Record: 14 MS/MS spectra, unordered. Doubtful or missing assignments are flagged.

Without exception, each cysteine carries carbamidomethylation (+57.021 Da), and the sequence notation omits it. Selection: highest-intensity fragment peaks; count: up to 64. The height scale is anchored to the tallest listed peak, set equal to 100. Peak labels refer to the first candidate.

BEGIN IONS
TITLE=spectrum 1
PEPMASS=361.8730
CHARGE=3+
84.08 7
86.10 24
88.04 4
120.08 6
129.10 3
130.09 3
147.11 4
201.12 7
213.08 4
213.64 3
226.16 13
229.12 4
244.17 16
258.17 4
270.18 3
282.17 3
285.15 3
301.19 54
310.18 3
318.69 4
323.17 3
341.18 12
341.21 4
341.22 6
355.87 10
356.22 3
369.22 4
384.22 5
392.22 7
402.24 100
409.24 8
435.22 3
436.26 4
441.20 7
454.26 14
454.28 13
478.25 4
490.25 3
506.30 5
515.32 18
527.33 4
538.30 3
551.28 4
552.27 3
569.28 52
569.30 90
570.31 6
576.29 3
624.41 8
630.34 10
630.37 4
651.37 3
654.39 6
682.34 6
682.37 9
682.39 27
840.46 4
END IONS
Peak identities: 147.11 y1 | 244.17 y2 | 301.19 y3 | 402.24 y4 | 515.32 y5 | 258.17 y5++ | 630.34 y6 | 226.16 b2 | 341.18 b3 | 454.28 b4 | 569.30 b5 | 285.15 b5++ | 682.39 b6 | 392.22 b7++ | 840.46 b8 | 129.10 y1-H2O | 130.09 y1-NH3 | 384.22 y4-H2O | 323.17 b3-H2O | 436.26 b4-H2O | 551.28 b5-H2O | 552.27 b5-NH3 | 654.39 a6 | 355.87 parent-H2O+++ | 201.12 int DI-CO | 229.12 int DI | 441.20 int PDID | 86.10 imm. L/I
Shortlist:
- KPDIDITGPK 99%
Precursor error: -0.0 ppm | Intensity explained: 71% | Taxon: Homo sapiens | Precursor neutral mass: 1082.597 Da

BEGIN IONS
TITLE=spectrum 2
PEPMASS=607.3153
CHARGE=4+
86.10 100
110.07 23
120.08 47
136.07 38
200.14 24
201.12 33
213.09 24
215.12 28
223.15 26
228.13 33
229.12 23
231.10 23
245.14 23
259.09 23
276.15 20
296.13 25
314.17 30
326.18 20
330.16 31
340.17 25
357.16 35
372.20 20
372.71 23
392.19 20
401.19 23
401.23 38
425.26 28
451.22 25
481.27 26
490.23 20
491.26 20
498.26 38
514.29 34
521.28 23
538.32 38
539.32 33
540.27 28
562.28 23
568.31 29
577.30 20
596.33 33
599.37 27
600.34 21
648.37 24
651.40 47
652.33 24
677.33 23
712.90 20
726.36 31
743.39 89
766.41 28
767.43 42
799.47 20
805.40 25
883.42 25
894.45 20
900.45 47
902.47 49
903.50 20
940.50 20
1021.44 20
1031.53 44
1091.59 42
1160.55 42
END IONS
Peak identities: 521.28 y4 | 805.40 y6 | 902.47 y7 | 1160.55 y9 | 900.45 y15++ | 201.12 b2 | 514.29 b5 | 940.50 b9 | 314.17 int LEA | 330.16 int SLE | 86.10 imm. L/I | 110.07 imm. H | 120.08 imm. F
Shortlist:
- LSLEAIPDTVNLEEPFHITCK 90%
Precursor error: +5.0 ppm | Intensity explained: 26% | Taxon: Homo sapiens | Precursor neutral mass: 2425.232 Da

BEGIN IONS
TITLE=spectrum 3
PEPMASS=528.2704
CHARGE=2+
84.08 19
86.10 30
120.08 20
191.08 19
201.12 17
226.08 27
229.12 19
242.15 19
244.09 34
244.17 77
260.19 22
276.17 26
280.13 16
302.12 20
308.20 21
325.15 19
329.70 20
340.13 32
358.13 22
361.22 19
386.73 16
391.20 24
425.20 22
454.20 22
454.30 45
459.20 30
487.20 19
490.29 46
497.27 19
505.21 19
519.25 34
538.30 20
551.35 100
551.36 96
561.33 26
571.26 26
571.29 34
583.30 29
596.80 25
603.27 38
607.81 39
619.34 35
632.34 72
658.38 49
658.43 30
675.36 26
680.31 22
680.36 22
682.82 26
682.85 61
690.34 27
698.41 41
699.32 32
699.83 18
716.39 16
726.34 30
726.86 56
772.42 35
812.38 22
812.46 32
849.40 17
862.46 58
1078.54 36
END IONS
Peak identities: 260.19 y2 | 561.33 y5 | 698.41 y6 | 812.46 y7 | 244.09 b2 | 358.13 b3 | 226.08 b2-H2O | 340.13 b3-H2O | 519.25 parent-H2O++ | 84.08 imm. K-NH3 | 86.10 imm. L/I
Shortlist:
- QDNHGMLLK 90%
Precursor error: +3.1 ppm | Intensity explained: 16% | Taxon: Homo sapiens | Precursor neutral mass: 1054.526 Da

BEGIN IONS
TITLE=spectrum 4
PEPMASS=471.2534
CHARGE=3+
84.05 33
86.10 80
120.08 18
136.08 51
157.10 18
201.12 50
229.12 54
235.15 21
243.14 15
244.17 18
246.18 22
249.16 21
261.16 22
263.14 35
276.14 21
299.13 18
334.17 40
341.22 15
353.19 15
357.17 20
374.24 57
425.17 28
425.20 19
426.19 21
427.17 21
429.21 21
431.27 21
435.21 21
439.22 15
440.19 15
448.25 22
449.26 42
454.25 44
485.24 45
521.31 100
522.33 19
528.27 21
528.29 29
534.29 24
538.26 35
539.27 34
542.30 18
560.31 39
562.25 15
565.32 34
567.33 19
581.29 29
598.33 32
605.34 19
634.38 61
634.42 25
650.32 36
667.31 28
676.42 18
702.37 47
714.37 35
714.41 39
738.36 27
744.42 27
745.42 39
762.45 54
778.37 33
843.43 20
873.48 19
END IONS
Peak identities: 246.18 y2 | 374.24 y4 | 521.31 y5 | 634.38 y6 | 762.45 y7 | 263.14 b2 | 650.32 b6 | 778.37 b7 | 745.42 y7-NH3 | 873.48 y8-NH3 | 235.15 a2 | 86.10 imm. L/I | 120.08 imm. F | 136.08 imm. Y
Shortlist:
- VYATSQQIFGAVK 99%
Precursor error: -8.7 ppm | Intensity explained: 32% | Taxon: Homo sapiens | Precursor neutral mass: 1410.738 Da

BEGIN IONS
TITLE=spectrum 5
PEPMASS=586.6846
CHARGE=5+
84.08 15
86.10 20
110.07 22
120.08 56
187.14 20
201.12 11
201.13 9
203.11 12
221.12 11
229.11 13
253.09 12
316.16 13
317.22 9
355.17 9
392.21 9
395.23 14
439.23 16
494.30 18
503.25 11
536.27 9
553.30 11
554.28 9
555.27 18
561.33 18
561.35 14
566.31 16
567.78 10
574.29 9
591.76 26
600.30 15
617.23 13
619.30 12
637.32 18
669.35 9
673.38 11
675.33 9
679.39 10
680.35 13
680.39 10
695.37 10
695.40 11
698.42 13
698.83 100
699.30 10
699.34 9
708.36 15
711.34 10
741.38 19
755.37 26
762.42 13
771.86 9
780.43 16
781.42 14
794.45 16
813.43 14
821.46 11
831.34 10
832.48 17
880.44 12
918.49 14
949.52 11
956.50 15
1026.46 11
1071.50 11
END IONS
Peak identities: 317.22 y3 | 561.33 y5 | 698.42 y6 | 813.43 y7 | 1071.50 y9 | 536.27 y9++ | 637.32 y11++ | 566.31 b5 | 679.39 b6 | 780.43 b7 | 567.78 b10++ | 698.83 b12++ | 755.37 b13++ | 762.42 b7-H2O | 956.50 b9-H2O | 187.14 a2 | 84.08 imm. K-NH3 | 86.10 imm. L/I | 110.07 imm. H | 120.08 imm. F
Shortlist:
- TLDHVLTHGCFDIFTTEEDHPFAVK 90%
Precursor error: +3.9 ppm | Intensity explained: 44% | Taxon: Homo sapiens | Precursor neutral mass: 2928.387 Da

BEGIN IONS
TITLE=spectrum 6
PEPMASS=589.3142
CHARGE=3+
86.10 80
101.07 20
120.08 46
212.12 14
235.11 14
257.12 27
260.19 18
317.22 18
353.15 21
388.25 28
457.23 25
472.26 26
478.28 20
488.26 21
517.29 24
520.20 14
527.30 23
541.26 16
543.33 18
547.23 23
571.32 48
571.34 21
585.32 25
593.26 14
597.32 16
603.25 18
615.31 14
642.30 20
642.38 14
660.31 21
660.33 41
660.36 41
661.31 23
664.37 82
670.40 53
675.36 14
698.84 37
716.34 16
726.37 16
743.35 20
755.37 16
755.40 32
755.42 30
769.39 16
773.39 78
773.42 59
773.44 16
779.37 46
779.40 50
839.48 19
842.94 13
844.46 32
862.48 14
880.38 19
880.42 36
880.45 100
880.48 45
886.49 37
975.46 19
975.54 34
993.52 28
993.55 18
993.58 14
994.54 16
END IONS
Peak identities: 388.25 y4 | 664.37 y6 | 779.40 y7 | 880.45 y8 | 993.52 y9 | 547.23 b5 | 660.33 b6 | 773.39 b7 | 886.49 b8 | 488.26 y9-H2O++ | 642.30 b6-H2O | 755.40 b7-H2O | 457.23 int DDLL | 86.10 imm. L/I
Shortlist:
- TSKDDLLLTDFEGALK 90%
Precursor error: +3.5 ppm | Intensity explained: 35% | Taxon: Homo sapiens | Precursor neutral mass: 1764.921 Da

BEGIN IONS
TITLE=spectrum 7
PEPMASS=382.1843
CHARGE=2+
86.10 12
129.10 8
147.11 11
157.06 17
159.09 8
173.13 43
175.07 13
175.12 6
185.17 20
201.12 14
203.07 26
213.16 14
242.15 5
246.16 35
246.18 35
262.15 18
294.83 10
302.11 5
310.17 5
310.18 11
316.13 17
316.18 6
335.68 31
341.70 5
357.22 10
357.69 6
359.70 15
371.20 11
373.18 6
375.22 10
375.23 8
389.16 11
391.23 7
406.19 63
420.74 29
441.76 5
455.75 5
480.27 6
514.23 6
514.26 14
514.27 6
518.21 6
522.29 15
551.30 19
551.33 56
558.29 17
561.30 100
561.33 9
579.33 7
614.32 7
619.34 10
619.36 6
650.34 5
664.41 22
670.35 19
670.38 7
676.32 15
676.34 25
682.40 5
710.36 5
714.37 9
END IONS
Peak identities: 175.12 y1 | 246.16 y2 | 561.30 y5 | 203.07 b2 | 518.21 b5 | 175.07 a2 | 373.18 parent-H2O++
Shortlist:
- DSEVSAR 50%
Precursor neutral mass: 762.354 Da

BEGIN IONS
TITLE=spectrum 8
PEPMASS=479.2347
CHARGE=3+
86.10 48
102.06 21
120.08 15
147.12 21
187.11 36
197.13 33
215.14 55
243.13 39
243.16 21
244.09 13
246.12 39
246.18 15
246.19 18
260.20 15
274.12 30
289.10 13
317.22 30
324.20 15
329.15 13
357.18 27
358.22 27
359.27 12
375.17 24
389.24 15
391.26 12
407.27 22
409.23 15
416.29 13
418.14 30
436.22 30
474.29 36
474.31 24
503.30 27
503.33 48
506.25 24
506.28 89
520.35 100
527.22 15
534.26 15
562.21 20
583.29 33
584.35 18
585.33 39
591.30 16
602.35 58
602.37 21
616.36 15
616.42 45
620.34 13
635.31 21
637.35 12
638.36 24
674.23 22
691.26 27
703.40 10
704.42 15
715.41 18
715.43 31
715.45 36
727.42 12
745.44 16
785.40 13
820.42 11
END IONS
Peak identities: 246.18 y2 | 317.22 y3 | 416.29 y4 | 503.33 y5 | 745.44 y7 | 274.12 b2 | 562.21 b4 | 691.26 b5 | 243.16 y5-H2O++ | 674.23 b5-NH3 | 246.12 a2 | 418.14 int CQE | 86.10 imm. L/I
Shortlist:
- SWCQEELSVAVK 99%
Precursor error: +0.7 ppm | Intensity explained: 22% | Taxon: Homo sapiens | Precursor neutral mass: 1434.682 Da

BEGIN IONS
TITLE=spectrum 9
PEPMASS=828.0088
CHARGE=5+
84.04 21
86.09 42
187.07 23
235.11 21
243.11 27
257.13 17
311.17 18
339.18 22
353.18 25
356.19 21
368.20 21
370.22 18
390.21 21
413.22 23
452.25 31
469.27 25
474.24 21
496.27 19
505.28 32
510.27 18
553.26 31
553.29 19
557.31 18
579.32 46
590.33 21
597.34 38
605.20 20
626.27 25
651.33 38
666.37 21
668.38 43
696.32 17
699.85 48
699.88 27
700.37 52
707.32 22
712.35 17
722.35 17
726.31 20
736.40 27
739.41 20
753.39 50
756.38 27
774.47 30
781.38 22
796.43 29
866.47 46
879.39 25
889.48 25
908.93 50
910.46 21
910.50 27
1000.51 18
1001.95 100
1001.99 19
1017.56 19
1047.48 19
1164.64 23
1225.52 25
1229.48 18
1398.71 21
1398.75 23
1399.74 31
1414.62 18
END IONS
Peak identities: 590.33 y5 | 774.47 y7 | 889.48 y8 | 1017.56 y9 | 651.33 y11++ | 1398.71 y12 | 699.85 y12++ | 908.93 y16++ | 1001.95 y18++ | 243.11 b2 | 356.19 b3 | 469.27 b4 | 597.34 b5 | 668.38 b6 | 739.41 b7 | 796.43 b8 | 910.46 b9 | 1000.51 y9-NH3 | 452.25 b4-NH3 | 579.32 b5-H2O | 84.04 imm. E-H2O | 86.09 imm. L/I
Shortlist:
- QNLLQAAGNVGQASGELLQQIGESDTDPHFQDALMQLAK 90%
Precursor error: -4.9 ppm | Intensity explained: 42% | Taxon: Homo sapiens | Precursor neutral mass: 4135.008 Da

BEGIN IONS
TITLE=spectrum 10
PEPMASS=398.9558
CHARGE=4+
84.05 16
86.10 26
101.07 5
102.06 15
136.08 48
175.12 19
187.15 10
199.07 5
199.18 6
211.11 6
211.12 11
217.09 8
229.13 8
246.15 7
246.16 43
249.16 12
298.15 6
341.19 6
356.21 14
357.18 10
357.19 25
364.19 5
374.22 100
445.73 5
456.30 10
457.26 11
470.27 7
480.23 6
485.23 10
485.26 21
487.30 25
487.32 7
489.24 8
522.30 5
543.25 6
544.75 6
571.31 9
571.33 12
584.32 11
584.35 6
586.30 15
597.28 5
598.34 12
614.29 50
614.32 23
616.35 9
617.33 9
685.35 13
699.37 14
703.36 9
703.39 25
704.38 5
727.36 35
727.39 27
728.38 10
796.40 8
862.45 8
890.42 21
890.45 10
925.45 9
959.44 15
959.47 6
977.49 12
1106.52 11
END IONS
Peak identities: 175.12 y1 | 246.16 y2 | 374.22 y3 | 487.30 y4 | 616.35 y5 | 703.36 y6 | 356.21 b3 | 614.29 b5 | 727.36 b6 | 364.19 b6++ | 890.42 b7 | 489.24 b8++ | 1106.52 b9 | 357.19 y3-NH3 | 470.27 y4-NH3 | 598.34 y5-H2O | 211.12 b2-NH3 | 959.44 b8-H2O | 480.23 b8-H2O++ | 544.75 b9-H2O++ | 586.30 a5 | 699.37 a6 | 543.25 int RQEE | 84.05 imm. E-H2O | 86.10 imm. L/I | 102.06 imm. E | 136.08 imm. Y
Shortlist:
- ARQEELYSELQAR 99%
Precursor error: -0.8 ppm | Intensity explained: 61% | Taxon: Homo sapiens | Precursor neutral mass: 1591.794 Da

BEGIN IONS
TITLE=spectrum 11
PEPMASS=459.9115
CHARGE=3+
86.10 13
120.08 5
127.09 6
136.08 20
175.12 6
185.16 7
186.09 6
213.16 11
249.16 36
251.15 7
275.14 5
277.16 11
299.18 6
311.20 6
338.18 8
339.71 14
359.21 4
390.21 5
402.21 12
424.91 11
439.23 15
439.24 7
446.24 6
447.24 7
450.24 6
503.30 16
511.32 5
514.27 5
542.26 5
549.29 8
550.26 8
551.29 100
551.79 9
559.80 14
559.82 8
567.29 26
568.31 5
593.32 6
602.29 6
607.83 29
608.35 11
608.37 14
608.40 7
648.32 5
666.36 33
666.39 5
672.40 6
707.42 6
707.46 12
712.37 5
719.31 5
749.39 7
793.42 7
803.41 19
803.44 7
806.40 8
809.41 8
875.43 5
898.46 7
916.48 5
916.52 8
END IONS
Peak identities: 175.12 y1 | 390.21 y3 | 503.30 y4 | 666.36 y5 | 803.41 y6 | 402.21 y6++ | 916.48 y7 | 551.29 y9++ | 607.83 y10++ | 277.16 b2 | 712.37 b6 | 875.43 b7 | 450.24 y7-NH3++ | 514.27 y8-NH3++ | 249.16 a2 | 251.15 int LH | 86.10 imm. L/I | 136.08 imm. Y
Shortlist:
- YLGQLHYLQSR 99%
Precursor error: -5.4 ppm | Intensity explained: 49% | Taxon: Homo sapiens | Precursor neutral mass: 1376.713 Da

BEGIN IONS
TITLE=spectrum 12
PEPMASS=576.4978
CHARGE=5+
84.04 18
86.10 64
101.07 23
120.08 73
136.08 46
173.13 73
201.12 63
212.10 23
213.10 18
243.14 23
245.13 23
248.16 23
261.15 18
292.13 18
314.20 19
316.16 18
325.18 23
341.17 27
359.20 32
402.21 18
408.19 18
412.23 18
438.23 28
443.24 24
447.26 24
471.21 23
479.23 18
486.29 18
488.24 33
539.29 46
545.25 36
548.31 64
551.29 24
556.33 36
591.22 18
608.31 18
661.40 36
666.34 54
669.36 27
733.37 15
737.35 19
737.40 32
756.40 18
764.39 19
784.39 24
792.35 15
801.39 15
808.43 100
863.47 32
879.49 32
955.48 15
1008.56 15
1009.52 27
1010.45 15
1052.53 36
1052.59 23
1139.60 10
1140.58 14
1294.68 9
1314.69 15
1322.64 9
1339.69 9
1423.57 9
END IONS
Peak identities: 438.23 y3 | 666.34 y5 | 737.40 y6 | 808.43 y7 | 955.48 y8 | 1052.53 y9 | 608.31 y10++ | 1314.69 y11 | 201.12 b2 | 556.33 b5 | 1339.69 b12 | 669.36 b6-H2O | 784.39 b7-NH3 | 1009.52 b9-H2O | 1322.64 b12-NH3 | 173.13 a2 | 245.13 int PF | 292.13 int YQ | 408.19 int YPF | 479.23 int YPFA | 84.04 imm. E-H2O | 86.10 imm. L/I | 120.08 imm. F | 136.08 imm. Y
Shortlist:
- TVLELMNPEAQLPQVYPFAADLYQK 90%
Precursor error: -3.3 ppm | Intensity explained: 49% | Taxon: Homo sapiens | Precursor neutral mass: 2877.453 Da

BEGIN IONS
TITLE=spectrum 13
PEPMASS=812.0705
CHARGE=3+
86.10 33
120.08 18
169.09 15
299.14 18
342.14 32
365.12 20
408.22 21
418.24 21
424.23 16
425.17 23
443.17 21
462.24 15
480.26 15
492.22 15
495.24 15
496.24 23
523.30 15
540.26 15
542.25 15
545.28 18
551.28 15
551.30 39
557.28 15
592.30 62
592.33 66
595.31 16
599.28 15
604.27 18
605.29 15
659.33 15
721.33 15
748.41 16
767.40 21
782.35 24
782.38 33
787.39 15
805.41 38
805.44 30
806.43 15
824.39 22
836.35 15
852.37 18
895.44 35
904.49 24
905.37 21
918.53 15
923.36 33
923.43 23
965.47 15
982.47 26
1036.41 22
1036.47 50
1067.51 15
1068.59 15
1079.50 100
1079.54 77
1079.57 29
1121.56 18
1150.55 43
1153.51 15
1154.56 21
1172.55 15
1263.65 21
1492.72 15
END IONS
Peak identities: 418.24 y4 | 782.35 y7 | 895.44 y8 | 982.47 y9 | 1079.54 y10 | 540.26 y10++ | 1150.55 y11 | 1263.65 y12 | 169.09 b2 | 551.30 b5 | 923.43 b9 | 523.30 a5 | 480.26 int PPWV | 86.10 imm. L/I | 120.08 imm. F
Shortlist:
- APPWVPAM[Oxidation]GFTLAPSLGCFVGSR 90%
Precursor error: -3.1 ppm | Intensity explained: 27% | Taxon: Homo sapiens | Precursor neutral mass: 2433.190 Da

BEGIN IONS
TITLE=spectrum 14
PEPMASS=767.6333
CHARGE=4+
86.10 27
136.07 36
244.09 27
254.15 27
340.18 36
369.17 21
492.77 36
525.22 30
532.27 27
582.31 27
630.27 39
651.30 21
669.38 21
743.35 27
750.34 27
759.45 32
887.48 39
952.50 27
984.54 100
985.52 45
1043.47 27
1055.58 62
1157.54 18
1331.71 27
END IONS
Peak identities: 532.27 y4 | 887.48 y7 | 984.54 y8 | 492.77 y8++ | 1055.58 y9 | 1331.71 y11 | 630.27 b6 | 743.35 b7 | 525.22 b5-H2O | 244.09 int DQ | 340.18 int PEL | 582.31 int PELLE | 86.10 imm. L/I
Shortlist:
- ELDQGSLCTSFVGTLQYLAPELLEQQK 90%
Precursor error: -5.8 ppm | Intensity explained: 63% | Taxon: Homo sapiens | Precursor neutral mass: 3066.504 Da

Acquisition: Derived from Homo sapiens. Deep one-shot shotgun proteome profiling of an adult human dermal fibroblast cell line using a two-meter monolithic silica C18 capillary column without prefractionation. Triplicate measurements were merged to build a customised protein database for a project on iPS cells. Cleaved with trypsin. Measurements were performed with TripleTOF 5600 as the instrument.